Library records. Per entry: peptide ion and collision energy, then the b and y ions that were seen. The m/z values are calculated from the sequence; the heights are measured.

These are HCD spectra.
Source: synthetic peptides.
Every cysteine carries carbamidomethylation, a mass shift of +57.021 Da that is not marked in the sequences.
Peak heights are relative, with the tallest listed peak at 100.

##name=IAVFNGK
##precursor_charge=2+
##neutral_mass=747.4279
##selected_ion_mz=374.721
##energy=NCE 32
Peak m/z | RA | Ion
---: | ---: | ---:
318.177 | 100 | y3
318.179 | 100 | y6++
465.246 | 92 | y4
635.351 | 80 | y6
564.314 | 66 | y5
204.134 | 52 | y2
185.128 | 52 | b2
147.113 | 11 | y1
284.197 | 1 | b3
282.661 | 1 | y5++
233.126 | 1 | y4++

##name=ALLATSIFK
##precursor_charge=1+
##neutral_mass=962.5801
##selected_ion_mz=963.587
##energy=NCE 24
Peak m/z | RA | Ion
---: | ---: | ---:
670.413 | 100 | b7
557.329 | 98 | b6
595.345 | 96 | y5
494.297 | 96 | y4
817.482 | 69 | b8
666.382 | 63 | y6
407.265 | 47 | y3
779.466 | 45 | y7
470.297 | 43 | b5
294.181 | 31 | y2
369.250 | 27 | b4
298.213 | 20 | b3

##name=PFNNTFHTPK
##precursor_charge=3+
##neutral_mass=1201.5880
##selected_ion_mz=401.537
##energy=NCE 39
Peak m/z | RA | Ion
---: | ---: | ---:
244.166 | 100 | y2
147.113 | 54 | y1
359.171 | 42 | b3
345.213 | 39 | y3
245.128 | 37 | b2
473.214 | 17 | b4
482.272 | 16 | y4
629.341 | 10 | y5
241.640 | 8 | y4++
730.388 | 7 | y6
315.174 | 4 | y5++
574.262 | 4 | b5
844.431 | 4 | y7
958.474 | 3 | y8
422.719 | 3 | y7++
480.222 | 2 | b8++
429.698 | 2 | b7++

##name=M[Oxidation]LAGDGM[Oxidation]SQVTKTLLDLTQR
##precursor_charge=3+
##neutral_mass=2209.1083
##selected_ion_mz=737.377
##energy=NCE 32
Peak m/z | RA | Ion
---: | ---: | ---:
975.502 | 100 | y18++
939.983 | 76 | y17++
261.127 | 63 | b2
332.164 | 42 | b3
517.309 | 31 | y4
959.552 | 31 | y8
745.420 | 29 | y6
853.959 | 28 | y15++
1188.695 | 21 | y10
632.336 | 21 | y5
858.504 | 15 | y7
911.472 | 12 | y16++
175.119 | 11 | y1
751.930 | 9 | y13++
1087.647 | 9 | y9
1287.763 | 9 | y11
404.225 | 9 | y3
1032.044 | 8 | y19++
825.448 | 5 | y14++
544.327 | 4 | y9++
504.212 | 4 | b5
644.385 | 4 | y11++
303.178 | 4 | y2
594.851 | 2 | y10++
708.414 | 1 | y12++

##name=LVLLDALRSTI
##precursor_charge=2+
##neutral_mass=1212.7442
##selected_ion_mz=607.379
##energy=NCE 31
Peak m/z | RA | Ion
---: | ---: | ---:
775.431 | 100 | y7
213.160 | 96 | b2
1001.599 | 96 | y9
888.515 | 69 | y8
326.244 | 44 | b3
660.404 | 30 | y6
589.367 | 13 | y5
476.283 | 13 | y4
1100.667 | 7 | y10
132.102 | 5 | y1
894.577 | 4 | b8
501.303 | 4 | y9++
1082.657 | 3 | b10
233.150 | 3 | y2
439.328 | 3 | b4
625.392 | 2 | b6
554.355 | 2 | b5
981.609 | 2 | b9

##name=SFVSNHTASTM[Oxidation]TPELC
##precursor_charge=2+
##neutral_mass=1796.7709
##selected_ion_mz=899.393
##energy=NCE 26
Peak m/z | RA | Ion
---: | ---: | ---:
518.228 | 100 | y4
1280.558 | 82 | b12
292.133 | 58 | y2
179.048 | 34 | y1
1179.510 | 31 | b11
753.830 | 31 | b14++
1506.653 | 25 | b14
844.395 | 23 | b8
619.276 | 20 | y5
235.108 | 16 | b2
1619.737 | 15 | b15
931.427 | 14 | b9
1263.534 | 13 | y11
672.310 | 12 | b6
1032.474 | 12 | b10
773.358 | 10 | b7
954.391 | 8 | y8
640.782 | 8 | b12++
810.372 | 7 | b15++